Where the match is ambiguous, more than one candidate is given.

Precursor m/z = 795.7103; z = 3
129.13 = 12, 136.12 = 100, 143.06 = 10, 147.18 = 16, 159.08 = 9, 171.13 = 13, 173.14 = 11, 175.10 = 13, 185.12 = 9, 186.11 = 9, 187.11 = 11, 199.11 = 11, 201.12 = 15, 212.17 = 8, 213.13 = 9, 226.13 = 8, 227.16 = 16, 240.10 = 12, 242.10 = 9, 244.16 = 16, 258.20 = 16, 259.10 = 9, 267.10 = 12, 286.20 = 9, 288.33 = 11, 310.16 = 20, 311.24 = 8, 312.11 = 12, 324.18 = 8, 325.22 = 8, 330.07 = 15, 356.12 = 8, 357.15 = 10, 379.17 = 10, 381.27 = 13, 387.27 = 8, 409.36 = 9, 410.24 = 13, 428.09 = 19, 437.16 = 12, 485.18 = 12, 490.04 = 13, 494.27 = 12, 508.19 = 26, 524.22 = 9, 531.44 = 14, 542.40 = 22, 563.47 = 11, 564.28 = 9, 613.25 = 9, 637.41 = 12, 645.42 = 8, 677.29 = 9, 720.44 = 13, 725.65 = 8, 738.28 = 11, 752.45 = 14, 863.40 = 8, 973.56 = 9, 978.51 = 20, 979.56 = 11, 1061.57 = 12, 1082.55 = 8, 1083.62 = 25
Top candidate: VASLQEELQDIT[Phospho]PEEEIAYK
Conf.: 98%
Other contenders: none
Modified residues: phosphorylation on T12
Formula: C101H162N23O41P
Monoisotopic mass: 2384.1036 Da
Mass error: +2.3 ppm
Matched intensity: 33%
Cleavages seen: 8 of 19
From protein: Ankyrin repeat domain-containing protein 34B (Ankrd34b, Q3UUF8)
Position in protein: 258-277
Taxon: Mus musculus
Observed mass: 2384.109 Da
Residues whose order the peaks leave open: V1-A2, L4-T12, P13-E14
Peak labels: 147.18: y1+, 310.16: y2+, 381.27: y3+, 494.27: y4+, 752.45: y6+, 978.51: y8+, 171.13: b2+, 258.20: b3+, 129.13: y1-H2O+, 863.40: y7-H2O+, 1061.57: y9-H3PO4+, 645.42: y11-H3PO4++, 143.06: a2+, 136.12: imm. Y, 979.56: y8+ 13C

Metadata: Sample organism: Mus musculus. The instrument used was Orbitrap Fusion Lumos. The fragment scans are low resolution (about ±0.5 m/z).